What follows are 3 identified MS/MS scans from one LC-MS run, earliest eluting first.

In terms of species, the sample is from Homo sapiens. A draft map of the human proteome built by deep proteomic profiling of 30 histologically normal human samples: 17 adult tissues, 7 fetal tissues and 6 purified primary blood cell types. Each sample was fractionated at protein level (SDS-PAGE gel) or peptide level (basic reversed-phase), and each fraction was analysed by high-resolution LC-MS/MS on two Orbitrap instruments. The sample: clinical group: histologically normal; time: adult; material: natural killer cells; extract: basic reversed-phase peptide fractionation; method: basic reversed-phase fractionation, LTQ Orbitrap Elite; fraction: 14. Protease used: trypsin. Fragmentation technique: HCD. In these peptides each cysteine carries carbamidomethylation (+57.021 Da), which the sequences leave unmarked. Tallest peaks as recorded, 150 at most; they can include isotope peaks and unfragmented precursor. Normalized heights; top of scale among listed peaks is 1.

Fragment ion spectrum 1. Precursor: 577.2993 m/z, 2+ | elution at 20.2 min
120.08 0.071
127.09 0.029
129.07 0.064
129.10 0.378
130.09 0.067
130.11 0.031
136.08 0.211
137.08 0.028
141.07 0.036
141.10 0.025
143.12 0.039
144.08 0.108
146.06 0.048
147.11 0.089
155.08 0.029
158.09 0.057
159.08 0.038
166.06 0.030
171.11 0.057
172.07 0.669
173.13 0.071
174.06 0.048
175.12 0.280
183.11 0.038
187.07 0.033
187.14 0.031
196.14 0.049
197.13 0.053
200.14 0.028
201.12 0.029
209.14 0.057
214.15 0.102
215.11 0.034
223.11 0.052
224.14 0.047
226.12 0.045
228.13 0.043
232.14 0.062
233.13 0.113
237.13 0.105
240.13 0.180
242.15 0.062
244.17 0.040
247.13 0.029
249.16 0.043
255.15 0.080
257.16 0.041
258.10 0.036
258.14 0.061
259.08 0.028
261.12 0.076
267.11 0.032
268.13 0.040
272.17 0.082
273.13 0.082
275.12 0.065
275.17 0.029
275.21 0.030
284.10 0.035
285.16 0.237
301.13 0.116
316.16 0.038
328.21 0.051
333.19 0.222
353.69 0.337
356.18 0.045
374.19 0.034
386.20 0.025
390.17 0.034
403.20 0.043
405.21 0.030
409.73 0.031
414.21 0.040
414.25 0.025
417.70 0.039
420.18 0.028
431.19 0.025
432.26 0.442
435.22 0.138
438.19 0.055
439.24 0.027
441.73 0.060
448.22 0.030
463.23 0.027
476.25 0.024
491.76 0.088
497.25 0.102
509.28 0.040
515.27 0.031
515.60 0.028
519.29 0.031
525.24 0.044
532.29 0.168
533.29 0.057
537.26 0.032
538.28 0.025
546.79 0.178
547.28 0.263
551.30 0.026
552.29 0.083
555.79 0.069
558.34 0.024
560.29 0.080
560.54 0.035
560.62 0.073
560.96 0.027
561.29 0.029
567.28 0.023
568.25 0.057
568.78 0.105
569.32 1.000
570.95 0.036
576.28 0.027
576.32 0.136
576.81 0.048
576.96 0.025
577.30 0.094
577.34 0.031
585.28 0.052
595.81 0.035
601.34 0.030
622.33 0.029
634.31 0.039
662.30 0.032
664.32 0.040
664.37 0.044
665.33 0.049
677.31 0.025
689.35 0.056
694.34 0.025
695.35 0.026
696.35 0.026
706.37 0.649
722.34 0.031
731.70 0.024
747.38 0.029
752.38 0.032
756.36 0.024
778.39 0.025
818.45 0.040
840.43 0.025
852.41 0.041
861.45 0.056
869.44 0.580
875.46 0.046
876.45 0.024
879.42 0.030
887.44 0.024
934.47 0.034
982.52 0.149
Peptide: [Carbamyl]-QIYHHVTGR
Assignment confidence: 0.99
Close rivals: n/a
Identified fragments: 175.12 = y1+; 232.14 = y2+; 333.19 = y3+; 432.26 = y4+; 569.32 = y5+; 706.37 = y6+; 353.69 = y6++; 869.44 = y7+; 435.22 = y7++; 982.52 = y8+; 491.76 = y8++; 172.07 = b1+; 285.16 = b2+; 448.22 = b3+; 585.28 = b4+; 722.34 = b5+; 158.09 = y1-NH3+; 215.11 = y2-NH3+; 316.16 = y3-NH3+; 414.25 = y4-H2O+; 551.30 = y5-H2O+; 552.29 = y5-NH3+; 689.35 = y6-NH3+; 852.41 = y7-NH3+; 268.13 = b2-NH3+; 431.19 = b3-NH3+; 568.25 = b4-NH3+; 144.08 = a1+; 257.16 = a2+; 694.34 = a5+; 568.78 = parent-NH3++; 577.30 = parent++; 141.07 = int TG-H2O; 159.08 = int TG; 173.13 = int VT-CO; 183.11 = int VT-H2O; 201.12 = int VT; 209.14 = int HV-CO; 237.13 = int HV; 240.13 = int VTG-H2O; 247.13 = int HH-CO; 258.14 = int VTG; 273.13 = int YH-CO; 275.12 = int HH; 301.13 = int YH; 374.19 = int HHV; 414.21 = int IYH; 438.19 = int YHH; 537.26 = int YHHV; 136.08 = imm Y; 137.08 = imm Y iso1

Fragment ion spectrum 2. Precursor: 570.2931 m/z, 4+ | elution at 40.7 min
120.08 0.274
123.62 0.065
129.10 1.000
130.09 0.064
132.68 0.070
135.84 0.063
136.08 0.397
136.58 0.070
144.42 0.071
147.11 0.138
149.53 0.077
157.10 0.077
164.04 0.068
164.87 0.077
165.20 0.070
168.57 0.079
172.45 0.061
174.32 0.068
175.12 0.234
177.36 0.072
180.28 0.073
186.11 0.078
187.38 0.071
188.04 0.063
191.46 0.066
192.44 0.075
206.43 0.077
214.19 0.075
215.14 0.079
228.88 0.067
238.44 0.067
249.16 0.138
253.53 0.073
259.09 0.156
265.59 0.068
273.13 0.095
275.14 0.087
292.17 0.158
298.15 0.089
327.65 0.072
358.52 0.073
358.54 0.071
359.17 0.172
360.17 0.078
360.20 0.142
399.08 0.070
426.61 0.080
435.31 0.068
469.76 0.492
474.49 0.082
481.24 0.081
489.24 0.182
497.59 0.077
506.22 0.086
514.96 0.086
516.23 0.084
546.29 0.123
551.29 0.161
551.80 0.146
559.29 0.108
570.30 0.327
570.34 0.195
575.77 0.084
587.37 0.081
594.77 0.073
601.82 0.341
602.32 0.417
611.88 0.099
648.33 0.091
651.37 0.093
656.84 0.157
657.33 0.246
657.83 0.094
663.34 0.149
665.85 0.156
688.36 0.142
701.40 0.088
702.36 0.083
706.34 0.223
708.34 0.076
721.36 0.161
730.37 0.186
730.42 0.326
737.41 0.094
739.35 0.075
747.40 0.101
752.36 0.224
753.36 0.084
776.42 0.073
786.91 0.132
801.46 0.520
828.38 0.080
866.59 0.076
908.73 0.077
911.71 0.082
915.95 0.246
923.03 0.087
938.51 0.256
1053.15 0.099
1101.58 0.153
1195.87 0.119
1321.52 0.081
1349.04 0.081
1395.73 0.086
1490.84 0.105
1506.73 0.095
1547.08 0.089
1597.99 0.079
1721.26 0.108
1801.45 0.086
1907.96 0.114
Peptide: [Carbamyl]-LYKEELEQTYHAKLENAR
Assignment confidence: 0.99
Close rivals: n/a
Identified fragments: 175.12 = y1+; 360.20 = y3+; 489.24 = y4+; 602.32 = y5+; 730.42 = y6+; 801.46 = y7+; 938.51 = y8+; 469.76 = y8++; 1101.58 = y9+; 551.29 = y9++; 601.82 = y10++; 665.85 = y11++; 730.37 = y12++; 786.91 = y13++; 915.95 = y15++; 157.10 = b1+; 706.34 = b5+; 739.35 = b11++; 656.84 = y11-H2O++; 657.33 = y11-NH3++; 721.36 = y12-H2O++; 559.29 = b4-H2O+; 129.10 = a1+; 292.17 = a2+; 259.09 = int EE; 136.08 = imm Y; 551.80 = y9++ iso1; 657.83 = y11-NH3++ iso1

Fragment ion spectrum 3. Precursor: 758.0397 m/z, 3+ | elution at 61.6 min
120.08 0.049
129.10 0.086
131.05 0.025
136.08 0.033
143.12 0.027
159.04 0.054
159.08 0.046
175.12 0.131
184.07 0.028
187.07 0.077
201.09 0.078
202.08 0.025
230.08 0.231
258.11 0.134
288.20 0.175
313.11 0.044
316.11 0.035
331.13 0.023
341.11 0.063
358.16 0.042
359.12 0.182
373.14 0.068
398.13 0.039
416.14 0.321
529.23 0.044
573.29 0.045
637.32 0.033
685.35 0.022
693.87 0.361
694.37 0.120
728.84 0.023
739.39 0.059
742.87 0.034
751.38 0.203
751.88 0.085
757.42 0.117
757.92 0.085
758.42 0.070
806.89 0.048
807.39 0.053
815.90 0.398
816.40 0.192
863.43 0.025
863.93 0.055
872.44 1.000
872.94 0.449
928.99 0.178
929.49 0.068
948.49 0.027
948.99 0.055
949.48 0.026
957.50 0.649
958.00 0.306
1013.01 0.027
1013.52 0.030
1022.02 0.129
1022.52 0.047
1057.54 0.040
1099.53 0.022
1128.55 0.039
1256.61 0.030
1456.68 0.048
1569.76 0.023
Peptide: [Carbamyl]-DAEGILEDLQSYRGAGHEIR
Assignment confidence: 0.99
Close rivals: n/a
Identified fragments: 175.12 = y1+; 288.20 = y2+; 739.39 = y7+; 573.29 = y10++; 637.32 = y11++; 693.87 = y12++; 751.38 = y13++; 815.90 = y14++; 872.44 = y15++; 928.99 = y16++; 957.50 = y17++; 1022.02 = y18++; 1057.54 = y19++; 159.04 = b1+; 230.08 = b2+; 359.12 = b3+; 416.14 = b4+; 529.23 = b5+; 1128.55 = y10-NH3+; 1256.61 = y11-NH3+; 685.35 = y12-NH3++; 742.87 = y13-NH3++; 806.89 = y14-H2O++; 807.39 = y14-NH3++; 863.43 = y15-H2O++; 863.93 = y15-NH3++; 948.49 = y17-H2O++; 948.99 = y17-NH3++; 1013.01 = y18-H2O++; 341.11 = b3-H2O+; 398.13 = b4-H2O+; 131.05 = a1+; 202.08 = a2+; 331.13 = a3+; 159.08 = int EG-CO; 187.07 = int EG; 201.09 = int AE; 258.11 = int AEG; 358.16 = int LED; 136.08 = imm Y; 694.37 = y12++ iso1; 751.88 = y13++ iso1; 816.40 = y14++ iso1; 872.94 = y15++ iso1; 929.49 = y16++ iso1; 949.48 = y17-NH3++ iso1; 958.00 = y17++ iso1; 1013.52 = y18-H2O++ iso1; 1022.52 = y18++ iso1